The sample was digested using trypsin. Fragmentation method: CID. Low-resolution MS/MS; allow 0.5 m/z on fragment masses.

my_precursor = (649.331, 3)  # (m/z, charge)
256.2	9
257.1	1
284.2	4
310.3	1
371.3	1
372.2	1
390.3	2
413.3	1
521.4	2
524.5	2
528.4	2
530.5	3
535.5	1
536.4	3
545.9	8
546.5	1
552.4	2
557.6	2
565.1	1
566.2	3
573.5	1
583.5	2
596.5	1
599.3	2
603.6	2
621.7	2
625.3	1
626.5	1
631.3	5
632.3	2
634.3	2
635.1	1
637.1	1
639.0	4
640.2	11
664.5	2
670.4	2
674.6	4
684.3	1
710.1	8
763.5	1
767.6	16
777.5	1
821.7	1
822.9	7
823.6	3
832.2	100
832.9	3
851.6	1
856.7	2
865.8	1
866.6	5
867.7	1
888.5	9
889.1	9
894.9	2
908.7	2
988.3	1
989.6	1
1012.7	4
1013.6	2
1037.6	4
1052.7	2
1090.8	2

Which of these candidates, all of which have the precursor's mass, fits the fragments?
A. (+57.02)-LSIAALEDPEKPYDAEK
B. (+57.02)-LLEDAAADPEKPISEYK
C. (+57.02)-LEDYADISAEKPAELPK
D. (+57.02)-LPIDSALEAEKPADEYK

Result: B, (+57.02)-LLEDAAADPEKPISEYK.

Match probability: 0.85
Peaks accounted for: 256.2 (a2), 284.2 (b2), 545.9 (y9++), 639.0 (y11++), 674.6 (y12++), 710.1 (y13++), 767.6 (y14++), 822.9 (y15-H2O++), 832.2 (y15++), 888.5 (y16++)